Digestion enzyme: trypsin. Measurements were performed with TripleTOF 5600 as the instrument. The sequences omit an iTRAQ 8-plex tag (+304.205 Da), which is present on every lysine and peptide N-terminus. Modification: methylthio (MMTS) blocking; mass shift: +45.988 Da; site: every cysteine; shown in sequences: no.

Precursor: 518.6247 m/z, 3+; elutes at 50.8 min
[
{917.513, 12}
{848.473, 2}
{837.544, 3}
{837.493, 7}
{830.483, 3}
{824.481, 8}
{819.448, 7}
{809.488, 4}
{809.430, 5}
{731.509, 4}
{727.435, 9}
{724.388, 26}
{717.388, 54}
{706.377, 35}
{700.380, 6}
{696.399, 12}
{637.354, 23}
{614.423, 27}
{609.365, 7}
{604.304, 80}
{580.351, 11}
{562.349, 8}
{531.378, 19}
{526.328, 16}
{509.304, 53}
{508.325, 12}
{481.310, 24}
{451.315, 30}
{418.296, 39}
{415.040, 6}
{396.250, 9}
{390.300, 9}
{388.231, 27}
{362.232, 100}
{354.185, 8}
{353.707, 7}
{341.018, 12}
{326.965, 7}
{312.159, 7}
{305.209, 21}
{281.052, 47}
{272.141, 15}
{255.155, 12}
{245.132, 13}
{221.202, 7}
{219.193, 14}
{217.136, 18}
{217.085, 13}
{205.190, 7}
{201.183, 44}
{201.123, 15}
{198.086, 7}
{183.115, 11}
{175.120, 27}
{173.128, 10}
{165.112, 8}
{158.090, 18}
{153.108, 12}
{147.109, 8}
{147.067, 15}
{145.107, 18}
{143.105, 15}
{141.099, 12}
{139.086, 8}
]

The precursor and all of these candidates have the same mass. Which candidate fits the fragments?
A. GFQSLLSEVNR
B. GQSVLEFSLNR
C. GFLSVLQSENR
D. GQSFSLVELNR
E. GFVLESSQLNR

A, which is GFQSLLSEVNR. Tally of matched b and y ions: 11 for A, 2 for B, 3 for C, 4 for D and 3 for E.

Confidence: very high, 99%
What each peak is:
| m/z | ion |
|---|---|
| 175.120 | y1 |
| 388.231 | y3 |
| 604.304 | y5 |
| 717.388 | y6 |
| 830.483 | y7 |
| 917.513 | y8 |
| 362.232 | b1 |
| 509.304 | b2 |
| 637.354 | b3 |
| 724.388 | b4 |
| 837.493 | b5 |
| 158.090 | y1-NH3 |
| 706.377 | b4-H2O |
| 481.310 | a2 |
| 609.365 | a3 |
| 696.399 | a4 |
| 809.488 | a5 |
| 173.128 | internal SL-CO |
| 201.123 | internal SL |